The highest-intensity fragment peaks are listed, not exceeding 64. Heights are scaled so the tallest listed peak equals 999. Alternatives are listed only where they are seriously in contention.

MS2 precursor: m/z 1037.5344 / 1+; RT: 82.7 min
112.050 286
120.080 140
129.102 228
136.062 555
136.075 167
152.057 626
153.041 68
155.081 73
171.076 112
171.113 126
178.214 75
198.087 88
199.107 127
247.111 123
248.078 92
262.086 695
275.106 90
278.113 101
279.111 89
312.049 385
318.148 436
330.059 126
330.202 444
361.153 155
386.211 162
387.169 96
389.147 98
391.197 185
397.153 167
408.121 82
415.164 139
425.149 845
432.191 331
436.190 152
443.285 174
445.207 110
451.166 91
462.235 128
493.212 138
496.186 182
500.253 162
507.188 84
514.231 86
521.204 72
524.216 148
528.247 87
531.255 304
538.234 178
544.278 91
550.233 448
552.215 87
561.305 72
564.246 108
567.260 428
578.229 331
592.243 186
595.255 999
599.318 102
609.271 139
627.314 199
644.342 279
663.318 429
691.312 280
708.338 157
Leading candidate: AVM[Oxidation]NYLPTL
Reliability: 99%
Mods: oxidation on M3; Formula: C47H76N10O14S; Matched intensity: 44%; Bonds covered: 5 of 8; Protein's organism: Homo sapiens; Measured neutral mass: 1036.527 Da
Labelled peaks:
ion	m/z
y(3) +PTL	330.202
y(4) +L	443.285
b(2) +AV	171.113
b(3) +M[Oxidation]	318.148
b(4) +N	432.191
b(5) +Y	595.255
b(6) +L	708.338
b(4)-NH3	415.164
b(5)-CH4SO	531.255
b(5)-NH3	578.229
b(6)-CH4SO	644.342
b(6)-NH3	691.312
a(5)	567.260
VM[Oxidation]N internal	361.153
NYL internal	391.197
M[Oxidation]NY internal	425.149
VM[Oxidation]NY internal	524.216
M[Oxidation]NYL internal	538.234
imm Y	136.075

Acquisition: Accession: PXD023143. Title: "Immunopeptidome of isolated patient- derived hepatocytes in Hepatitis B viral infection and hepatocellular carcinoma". The sample was taken from Homo sapiens. Experimental condition: extract: HLA-I bound peptides (immunoprecipitation). The workflow contained no protease digestion step. Fragmentation was carried out by HCD, with Orbitrap Fusion Lumos as the instrument.